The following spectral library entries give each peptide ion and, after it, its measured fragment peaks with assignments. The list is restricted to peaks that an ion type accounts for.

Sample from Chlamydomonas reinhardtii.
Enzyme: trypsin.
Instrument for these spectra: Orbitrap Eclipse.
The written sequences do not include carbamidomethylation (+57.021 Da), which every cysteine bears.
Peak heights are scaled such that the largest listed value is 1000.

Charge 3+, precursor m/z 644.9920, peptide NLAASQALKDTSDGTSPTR
853.420(1000) = y17++
200.139(653) = a2
817.902(380) = y16++
228.134(300) = b2
782.384(264) = y15++
618.321(180) = y6
299.172(166) = b3
1036.453(133) = y10
639.322(117) = y12++
1164.545(93) = y11
844.416(90) = y17-H2O++
733.346(80) = y7
460.250(73) = y4
638.990(69) = precursor-H2O+++
773.376(63) = y15-H2O++
820.379(60) = y8
808.898(55) = y16-H2O++
373.220(54) = y3
1348.673(53) = y13
548.294(52) = b11-H2O++
Estimated confidence: confident